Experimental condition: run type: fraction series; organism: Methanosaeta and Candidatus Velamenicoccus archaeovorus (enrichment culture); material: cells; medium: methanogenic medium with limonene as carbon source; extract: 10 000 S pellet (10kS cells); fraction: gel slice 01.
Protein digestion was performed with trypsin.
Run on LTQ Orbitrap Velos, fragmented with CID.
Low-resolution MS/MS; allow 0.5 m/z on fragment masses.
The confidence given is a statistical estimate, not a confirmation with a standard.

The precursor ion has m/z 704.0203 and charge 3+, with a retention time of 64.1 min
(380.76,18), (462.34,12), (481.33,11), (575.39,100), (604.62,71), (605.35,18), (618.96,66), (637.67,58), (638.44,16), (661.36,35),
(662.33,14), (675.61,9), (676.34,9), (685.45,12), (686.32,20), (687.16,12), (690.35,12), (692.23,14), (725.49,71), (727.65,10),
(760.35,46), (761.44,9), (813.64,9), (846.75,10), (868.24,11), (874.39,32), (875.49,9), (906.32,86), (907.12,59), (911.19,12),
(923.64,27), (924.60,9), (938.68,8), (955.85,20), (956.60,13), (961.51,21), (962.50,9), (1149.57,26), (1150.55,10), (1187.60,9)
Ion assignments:
y6	760.35
y6 2+	380.76
y7 2+	462.34
y9	1149.57
y9 2+	575.39
y10 2+	618.96
y12 2+	725.49
y16 2+	938.68
b6	661.36
b8	874.39
b9	961.51
b9 2+	481.33
b11	1187.60
b16 2+	911.19
b6 M+1	662.33
y6 M+1	761.44
b8 M+1	875.49
b9 M+1	962.50
y9 M+1	1150.55
Possible sequences:
1. YALEAINVSPEYPM(ox)LIDR - probable, 90%
Precursor neutral mass: 2109.039 Da
Residues the ladder does not order: Y1-A2, L3-I6, N7-V8, P10-E11, P13-I16, D17-R18